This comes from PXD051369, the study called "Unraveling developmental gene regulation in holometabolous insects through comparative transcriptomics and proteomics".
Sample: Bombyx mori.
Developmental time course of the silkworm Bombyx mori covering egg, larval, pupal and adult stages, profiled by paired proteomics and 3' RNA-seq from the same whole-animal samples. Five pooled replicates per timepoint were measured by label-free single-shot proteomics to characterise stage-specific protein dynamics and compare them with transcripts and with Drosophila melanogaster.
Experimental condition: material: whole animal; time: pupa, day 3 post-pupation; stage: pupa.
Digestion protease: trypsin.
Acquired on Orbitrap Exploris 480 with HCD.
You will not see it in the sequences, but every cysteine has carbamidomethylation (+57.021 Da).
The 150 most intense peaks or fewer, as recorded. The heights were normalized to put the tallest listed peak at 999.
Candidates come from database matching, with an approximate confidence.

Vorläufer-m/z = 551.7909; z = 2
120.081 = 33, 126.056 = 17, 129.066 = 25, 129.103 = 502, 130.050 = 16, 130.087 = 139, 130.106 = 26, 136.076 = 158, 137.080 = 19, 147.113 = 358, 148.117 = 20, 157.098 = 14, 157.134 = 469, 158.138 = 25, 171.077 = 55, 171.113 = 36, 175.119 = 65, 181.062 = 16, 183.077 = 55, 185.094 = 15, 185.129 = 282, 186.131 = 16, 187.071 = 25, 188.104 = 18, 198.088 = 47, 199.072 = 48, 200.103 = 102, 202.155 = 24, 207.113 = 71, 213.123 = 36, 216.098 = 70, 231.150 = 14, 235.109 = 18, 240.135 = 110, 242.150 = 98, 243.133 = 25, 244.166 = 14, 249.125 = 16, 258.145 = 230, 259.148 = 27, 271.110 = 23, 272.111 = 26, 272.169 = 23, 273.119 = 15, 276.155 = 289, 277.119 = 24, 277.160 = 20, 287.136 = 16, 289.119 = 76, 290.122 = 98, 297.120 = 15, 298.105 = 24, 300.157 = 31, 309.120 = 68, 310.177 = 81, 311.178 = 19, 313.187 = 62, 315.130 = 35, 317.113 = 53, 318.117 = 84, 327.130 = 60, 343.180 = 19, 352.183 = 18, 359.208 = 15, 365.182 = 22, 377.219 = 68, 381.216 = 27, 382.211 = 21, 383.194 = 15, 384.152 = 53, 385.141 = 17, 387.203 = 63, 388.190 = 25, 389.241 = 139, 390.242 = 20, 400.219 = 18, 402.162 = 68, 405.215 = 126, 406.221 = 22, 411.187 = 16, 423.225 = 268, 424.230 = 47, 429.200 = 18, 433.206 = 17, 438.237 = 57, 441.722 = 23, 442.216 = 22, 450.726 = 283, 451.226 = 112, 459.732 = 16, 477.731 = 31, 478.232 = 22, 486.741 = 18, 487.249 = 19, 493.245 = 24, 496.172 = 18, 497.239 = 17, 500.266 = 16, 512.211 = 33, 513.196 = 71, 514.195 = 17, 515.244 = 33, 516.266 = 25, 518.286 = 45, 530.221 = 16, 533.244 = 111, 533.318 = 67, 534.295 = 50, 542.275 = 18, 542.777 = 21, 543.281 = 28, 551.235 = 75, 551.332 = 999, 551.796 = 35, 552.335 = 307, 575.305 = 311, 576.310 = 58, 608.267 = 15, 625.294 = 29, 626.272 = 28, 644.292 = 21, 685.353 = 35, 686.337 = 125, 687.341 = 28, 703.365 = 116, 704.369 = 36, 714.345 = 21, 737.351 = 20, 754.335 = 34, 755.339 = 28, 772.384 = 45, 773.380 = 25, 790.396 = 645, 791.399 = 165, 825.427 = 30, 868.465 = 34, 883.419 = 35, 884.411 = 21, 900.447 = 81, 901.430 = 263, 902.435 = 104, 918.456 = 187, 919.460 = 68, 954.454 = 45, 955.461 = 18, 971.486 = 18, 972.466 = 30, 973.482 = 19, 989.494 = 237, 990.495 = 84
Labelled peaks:
  147.11 y1
  276.16 y2
  389.24 y3
  518.29 y4
  575.31 y5
  703.37 y6
  352.18 y6++
  790.40 y7
  918.46 y8
  459.73 y8++
  989.49 y9
  185.13 b2
  313.19 b3
  400.22 b4
  714.35 b7
  129.10 y1-H2O
  130.09 y1-NH3
  258.15 y2-H2O
  685.35 y6-H2O
  686.34 y6-NH3
  343.18 y6-H2O++
  772.38 y7-H2O
  900.45 y8-H2O
  901.43 y8-NH3
  450.73 y8-H2O++
  971.49 y9-H2O
  972.47 y9-NH3
  486.74 y9-NH3++
  382.21 b4-H2O
  383.19 b4-NH3
  157.13 a2
  543.28 p-NH3++
  551.80 p++
  187.07 internal-GE
  188.10 internal-QS-CO
  198.09 internal-QS-H2O
  200.10 internal-AQ
  216.10 internal-QS
  243.13 internal-EI
  273.12 internal-SQG
  287.14 internal-AQS
  297.12 internal-QGE-H2O
  300.16 internal-GEI
  315.13 internal-QGE
  402.16 internal-SQGE
  429.20 internal-GEIE
  130.11 y1-H2O 13C
  148.12 y1 13C
  158.14 a2 13C
  186.13 b2 13C
  259.15 y2-H2O 13C
  277.16 y2 13C
  390.24 y3 13C
  451.23 y8-H2O++ 13C
  576.31 y5 13C
  687.34 y6-NH3 13C
  704.37 y6 13C
  791.40 y7 13C
  902.44 y8-NH3 13C
  919.46 y8 13C
  990.50 y9 13C
Best match: LAQSQGEIEK (confidence 99%)
Mods: none; Precursor error: +0.6 ppm; Backbone bonds with an ion: 9 of 9; Observed mass: 1101.567 Da; Order taken from the database: none